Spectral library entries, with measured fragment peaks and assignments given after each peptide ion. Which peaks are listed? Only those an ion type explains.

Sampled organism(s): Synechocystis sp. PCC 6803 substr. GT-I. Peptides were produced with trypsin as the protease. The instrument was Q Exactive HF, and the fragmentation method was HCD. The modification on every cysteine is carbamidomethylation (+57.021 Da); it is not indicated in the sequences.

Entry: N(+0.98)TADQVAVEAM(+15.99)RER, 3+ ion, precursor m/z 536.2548
145.0971 3 TA-CO internal
171.1128 2 VA internal
173.0920 2 TA internal
175.1194 13 y1
187.0712 3 AD internal
189.0870 31 a2
199.0717 38 b2-H2O
217.0822 35 b2
244.0933 13 DQ internal
270.1086 19 b3-H2O
288.1194 2 b3
307.6721 2 y5-CH4SO²⁺
315.1298 8 ADQ internal
339.6718 2 y5²⁺
385.1349 3 b4-H2O
403.1462 3 b4
421.7284 3 y7-CH4SO²⁺
453.7272 6 y7²⁺
457.2467 21 y8-CH4SO²⁺
489.2456 42 y8²⁺
506.7811 28 y9-CH4SO²⁺
538.7800 34 y9²⁺
570.8096 33 y10-CH4SO²⁺
594.2968 12 y10-NH3²⁺
602.8096 37 y10²⁺
628.3240 55 y11-CH4SO²⁺
651.8136 3 y11-NH3²⁺
660.3228 73 y11²⁺
663.8419 71 y12-CH4SO²⁺
686.8345 6 y12-H2O²⁺
695.8409 100 y12²⁺
714.3672 6 y13-CH4SO²⁺
746.3636 15 y13²⁺
790.3563 2 y6-NH3
960.4519 3 y8-NH3
Assignment confidence: 99%

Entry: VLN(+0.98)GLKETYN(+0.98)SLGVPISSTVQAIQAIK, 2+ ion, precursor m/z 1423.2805
313.1867 4 QAI internal
331.2337 10 y3
385.2080 6 b4
442.2662 4 y4-NH3
459.2926 17 y4
470.2971 5 a5
498.2910 7 b5
572.3765 11 y5
626.3868 6 b6
643.4135 13 y6
737.4182 6 b7-H2O
755.4290 15 b7
771.4728 12 y7
856.4775 10 b8
870.5405 5 y8
1001.5334 6 b9-H2O
1019.5406 19 b9
1058.6201 6 y10
1134.5679 41 b10
1145.6554 15 y11
1174.6378 7 y22²⁺
1221.5970 6 b11
1259.6917 22 y24²⁺
1293.6968 3 b25²⁺
1316.6764 4 b12-H2O
1317.2068 21 y25²⁺
1334.6848 9 b12
1355.7900 100 y13
1391.6996 7 b13
1414.2736 11 prec-H2O²⁺
1454.8695 4 y14
1462.7815 5 a14
1472.7638 10 b14-H2O
1490.7738 48 b14
1511.8792 19 y15
1624.9607 9 y16
1700.9075 7 b16
1711.9960 46 y17
1827.0221 29 y18
1990.0863 11 y19
2075.0942 4 b20
2091.1360 11 y20
2203.1494 4 b21
2220.1770 8 y21
Assignment confidence: 99%